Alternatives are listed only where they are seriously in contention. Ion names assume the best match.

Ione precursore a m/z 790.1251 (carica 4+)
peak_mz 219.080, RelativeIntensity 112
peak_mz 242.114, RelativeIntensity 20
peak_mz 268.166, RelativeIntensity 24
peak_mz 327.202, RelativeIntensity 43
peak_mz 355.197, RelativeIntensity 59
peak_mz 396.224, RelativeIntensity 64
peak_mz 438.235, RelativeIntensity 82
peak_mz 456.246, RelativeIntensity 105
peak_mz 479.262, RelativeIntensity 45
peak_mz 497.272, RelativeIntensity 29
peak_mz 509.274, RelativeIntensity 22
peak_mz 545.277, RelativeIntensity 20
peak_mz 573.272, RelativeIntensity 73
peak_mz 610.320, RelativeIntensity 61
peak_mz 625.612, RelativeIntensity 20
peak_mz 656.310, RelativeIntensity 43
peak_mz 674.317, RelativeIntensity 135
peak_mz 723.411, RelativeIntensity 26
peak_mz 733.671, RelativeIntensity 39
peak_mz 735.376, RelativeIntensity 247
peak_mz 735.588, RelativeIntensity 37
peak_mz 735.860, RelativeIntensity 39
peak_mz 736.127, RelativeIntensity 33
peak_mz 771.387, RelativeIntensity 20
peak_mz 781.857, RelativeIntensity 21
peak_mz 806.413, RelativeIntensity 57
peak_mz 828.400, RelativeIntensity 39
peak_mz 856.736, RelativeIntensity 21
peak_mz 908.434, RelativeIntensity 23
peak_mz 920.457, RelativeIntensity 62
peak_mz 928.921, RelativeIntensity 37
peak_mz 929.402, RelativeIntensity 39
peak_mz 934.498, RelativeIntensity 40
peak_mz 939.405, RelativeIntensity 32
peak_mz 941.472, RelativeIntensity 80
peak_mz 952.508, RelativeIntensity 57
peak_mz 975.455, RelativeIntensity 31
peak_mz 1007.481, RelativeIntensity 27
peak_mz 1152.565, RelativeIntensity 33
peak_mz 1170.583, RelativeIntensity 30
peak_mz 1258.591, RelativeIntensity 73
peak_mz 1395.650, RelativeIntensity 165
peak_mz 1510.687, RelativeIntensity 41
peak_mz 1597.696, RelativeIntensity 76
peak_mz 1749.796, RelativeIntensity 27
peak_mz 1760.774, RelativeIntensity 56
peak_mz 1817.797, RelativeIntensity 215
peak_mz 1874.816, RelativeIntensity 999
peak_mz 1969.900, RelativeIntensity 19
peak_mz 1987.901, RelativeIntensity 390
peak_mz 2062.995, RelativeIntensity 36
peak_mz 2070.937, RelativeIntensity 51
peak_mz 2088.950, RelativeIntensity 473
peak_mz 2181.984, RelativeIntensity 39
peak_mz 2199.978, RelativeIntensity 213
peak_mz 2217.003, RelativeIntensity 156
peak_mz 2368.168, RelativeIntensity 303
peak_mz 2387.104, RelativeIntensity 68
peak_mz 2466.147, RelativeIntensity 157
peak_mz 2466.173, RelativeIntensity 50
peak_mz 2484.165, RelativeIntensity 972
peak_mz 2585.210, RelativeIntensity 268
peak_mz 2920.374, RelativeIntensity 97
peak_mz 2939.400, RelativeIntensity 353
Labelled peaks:
  735.38 y7
  806.41 y8 +A
  920.46 y9 +N
  1258.59 y13
  1395.65 y14 +H
  1510.69 y15 +D
  1597.70 y16 +S
  1760.77 y17 +Y
  1817.80 y18 +G
  1874.82 y19 +G
  625.61 y19³⁺
  1987.90 y20 +L
  2088.95 y21 +T
  2217.00 y22 +Q
  2387.10 y24 +GI
  2484.17 y25 +P
  2585.21 y26 +T
  2939.40 y30
  219.08 b2 +M[+15.9949]A
  573.27 b6
  674.32 b7 +T
  828.40 b9 +PG
  941.47 b10 +I
  1170.58 b12 +QT
  929.40 y19-NH3²⁺
  1969.90 y20-H2O
  2070.94 y21-H2O
  2199.98 y22-NH3
  2466.15 y25-H2O
  509.27 b6-CH4SO
  610.32 b7-CH4SO
  656.31 b7-H2O
  1152.57 b12-H2O
  545.28 a6
  242.11 int(PSG)
  268.17 int(PGI)
  355.20 int(PSGL)
  396.22 int(PGIQ)
  456.25 int(PSGLT)
  497.27 int(PGIQT)
Best match: M[+15.9949]APSGLTPGIQTLGGYSDHGGSHNAPSTFGAR, 0.99
Calculated mass: 3156.4683 Da
Cleavages seen: 18 of 31

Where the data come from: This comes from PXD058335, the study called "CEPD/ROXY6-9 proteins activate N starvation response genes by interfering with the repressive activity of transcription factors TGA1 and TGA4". This one is from Arabidopsis thaliana. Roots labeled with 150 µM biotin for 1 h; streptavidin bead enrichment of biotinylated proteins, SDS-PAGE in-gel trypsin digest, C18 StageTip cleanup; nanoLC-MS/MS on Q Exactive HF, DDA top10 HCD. The sample: strain: Col-0; material: root; treatment: biotin 150 µM, 1 h; extract: streptavidin pull-down of biotinylated proteins. Proteins were subjected to digestion with trypsin. Data were collected on Q Exactive HF. Fragment peaks have been charge-reduced to 1+ wherever their charge could be determined.